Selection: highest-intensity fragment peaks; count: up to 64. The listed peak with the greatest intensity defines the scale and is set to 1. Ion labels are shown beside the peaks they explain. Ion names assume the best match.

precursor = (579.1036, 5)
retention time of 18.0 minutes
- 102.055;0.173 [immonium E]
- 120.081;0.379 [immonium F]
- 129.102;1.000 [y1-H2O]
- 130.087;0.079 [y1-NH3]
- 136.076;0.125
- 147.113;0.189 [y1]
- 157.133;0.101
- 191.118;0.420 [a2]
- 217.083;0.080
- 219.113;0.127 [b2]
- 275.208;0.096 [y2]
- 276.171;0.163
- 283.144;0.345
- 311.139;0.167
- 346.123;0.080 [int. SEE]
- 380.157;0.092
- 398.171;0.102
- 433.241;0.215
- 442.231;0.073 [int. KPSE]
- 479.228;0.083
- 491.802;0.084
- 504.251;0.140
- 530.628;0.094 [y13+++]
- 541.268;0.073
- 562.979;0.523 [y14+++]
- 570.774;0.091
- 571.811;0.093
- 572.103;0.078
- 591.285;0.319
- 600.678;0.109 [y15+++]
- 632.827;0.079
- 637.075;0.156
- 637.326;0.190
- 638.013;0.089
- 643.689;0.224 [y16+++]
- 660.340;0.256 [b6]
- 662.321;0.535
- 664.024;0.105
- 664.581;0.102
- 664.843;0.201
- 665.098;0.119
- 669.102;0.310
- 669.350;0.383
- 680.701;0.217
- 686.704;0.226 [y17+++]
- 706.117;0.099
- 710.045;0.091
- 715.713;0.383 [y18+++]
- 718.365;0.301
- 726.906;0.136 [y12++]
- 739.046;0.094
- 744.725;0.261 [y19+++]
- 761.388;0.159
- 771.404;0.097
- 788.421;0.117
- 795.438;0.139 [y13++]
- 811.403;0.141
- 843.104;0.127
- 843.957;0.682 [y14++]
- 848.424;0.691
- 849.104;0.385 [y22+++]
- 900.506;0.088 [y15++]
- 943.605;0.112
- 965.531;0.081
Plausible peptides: {"AFKPSESSEELPHAERQHMLQAIKK": 0.99}
Mods: none | Chemical formula: C126H203N37O39S | Mass error: +2.0 ppm | Intensity explained: 47% | Measured neutral mass: 2890.482 Da | Residues the ladder does not order: A1-F2, P4-E6, A14-I23
Looks chimeric with: YFSVASGGGTGR (2+), giving 311.14 b2, 398.17 b3, 504.25 y6, 591.29 y7, 662.32 y8, 761.39 y9, 848.42 y10

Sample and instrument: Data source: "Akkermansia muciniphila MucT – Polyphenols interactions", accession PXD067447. The sample was prepared from Akkermansia muciniphila ATCC BAA-835. Experimental condition: strain: MucT (ATCC BAA-835); material: cells; medium: basal medium; treatment: vehicle control; time: 12 h. The protein sample was treated with trypsin for digestion. Fragmentation was carried out by HCD, with Orbitrap Exploris 480 as the instrument.